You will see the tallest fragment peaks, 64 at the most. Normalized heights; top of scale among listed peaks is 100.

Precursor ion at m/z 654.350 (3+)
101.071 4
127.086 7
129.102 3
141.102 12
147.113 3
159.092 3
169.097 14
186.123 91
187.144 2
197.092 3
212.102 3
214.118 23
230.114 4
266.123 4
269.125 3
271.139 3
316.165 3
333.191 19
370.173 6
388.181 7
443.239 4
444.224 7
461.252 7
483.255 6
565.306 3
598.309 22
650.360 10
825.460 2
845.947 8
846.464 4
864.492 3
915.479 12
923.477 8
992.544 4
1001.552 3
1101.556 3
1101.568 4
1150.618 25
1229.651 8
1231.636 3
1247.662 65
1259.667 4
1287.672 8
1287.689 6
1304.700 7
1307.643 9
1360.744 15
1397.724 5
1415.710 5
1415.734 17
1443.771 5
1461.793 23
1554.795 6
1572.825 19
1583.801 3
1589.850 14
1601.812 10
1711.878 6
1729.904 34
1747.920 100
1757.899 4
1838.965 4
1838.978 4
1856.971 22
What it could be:
  NVGTQTLPARPLDHQWK (confident, 99%)
PTMs: none; Elemental formula: C87H137N27O25; Theoretical neutral mass: 1960.0279 Da; Cleavages seen: 12 of 16; Measured neutral mass: 1960.028 Da; Order taken from the database: N1-V2, A9-R10, P11-D13
Explained peaks: 1747.920: y15; 186.123: a2; 1247.662: y10; 1729.904: y15-H2O; 1150.618: y9; 1461.793: y12; 214.118: b2; 598.309: y4; 333.191: y2; 1572.825: y13-NH3; 1360.744: y11; 1589.850: y13; 169.097: int(PA); 141.102: int(PA-CO); 915.479: y16-NH3²⁺; 650.360: int(PARPLD); 845.947: y14²⁺; 1229.651: y10-H2O; 923.477: y7; 444.224: y3-NH3; 461.252: y3; 388.181: int(GTQT); 1443.771: y12-H2O; 266.123: int(HQ); 101.071: imm Q; 443.239: y3-H2O; 230.114: int(TQ); 197.092: b2-NH3; 316.165: y2-NH3; 129.102: y1-H2O; 159.092: imm W; 271.139: b3; 212.102: int(TQ-H2O); 147.113: y1

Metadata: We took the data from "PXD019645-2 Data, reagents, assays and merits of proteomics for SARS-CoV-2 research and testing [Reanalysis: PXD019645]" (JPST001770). The enzyme used for digestion was trypsin. Instrument used: Orbitrap Fusion Lumos.